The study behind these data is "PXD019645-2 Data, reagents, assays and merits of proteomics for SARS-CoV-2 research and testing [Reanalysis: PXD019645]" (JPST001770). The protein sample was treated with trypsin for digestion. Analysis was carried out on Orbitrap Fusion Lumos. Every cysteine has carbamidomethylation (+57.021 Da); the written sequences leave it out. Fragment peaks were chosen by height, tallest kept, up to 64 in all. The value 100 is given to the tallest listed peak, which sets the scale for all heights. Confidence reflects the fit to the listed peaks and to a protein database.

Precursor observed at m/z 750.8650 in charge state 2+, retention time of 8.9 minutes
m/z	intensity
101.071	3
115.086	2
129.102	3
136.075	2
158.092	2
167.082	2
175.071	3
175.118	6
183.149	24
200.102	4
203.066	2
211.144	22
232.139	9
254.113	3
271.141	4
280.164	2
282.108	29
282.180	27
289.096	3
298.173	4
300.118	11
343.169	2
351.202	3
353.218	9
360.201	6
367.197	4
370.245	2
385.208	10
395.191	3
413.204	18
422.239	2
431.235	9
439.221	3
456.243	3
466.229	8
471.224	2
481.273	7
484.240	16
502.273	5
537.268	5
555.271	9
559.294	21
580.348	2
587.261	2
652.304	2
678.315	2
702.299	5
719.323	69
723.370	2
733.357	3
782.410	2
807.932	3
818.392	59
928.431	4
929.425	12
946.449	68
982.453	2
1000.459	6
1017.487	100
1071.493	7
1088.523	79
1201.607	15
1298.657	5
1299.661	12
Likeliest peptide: DSPLAAQVCGAAQGR
Probability: 0.99
Other possibilities: none found
Mods: only the fixed ones; Molecular formula: C60H101N21O22S; Theoretical neutral mass: 1499.7151 Da; Precursor mass error: +0.2 ppm; Share of listed intensity explained: 92%; Bond coverage: 13 of 14; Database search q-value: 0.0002; Order not fixed by the main ion series: D1-S2
Annotation:
101.071 → Q immonium
158.092 → y1-NH3
175.071 → a2
175.118 → y1
183.149 → PL-CO internal
200.102 → AQ internal
203.066 → b2
211.144 → PL internal
232.139 → y2
271.141 → AAQ internal
280.164 → SPL-H2O internal
282.108 → b3-H2O
282.180 → PLA internal
289.096 → CGA internal
298.173 → SPL internal
300.118 → b3
343.169 → y3-NH3
353.218 → PLAA internal
360.201 → y3
385.208 → a4
395.191 → b4-H2O
413.204 → b4
431.235 → y4
456.243 → a5
466.229 → b5-H2O
481.273 → PLAAQ internal
484.240 → b5
502.273 → y5
537.268 → b6-H2O
555.271 → b6
559.294 → y6
702.299 → y7-NH3
719.323 → y7
818.392 → y8
929.425 → y9-NH3
946.449 → y9
1000.459 → y10-NH3
1017.487 → y10
1071.493 → y11-NH3
1088.523 → y11
1201.607 → y12
1298.657 → y13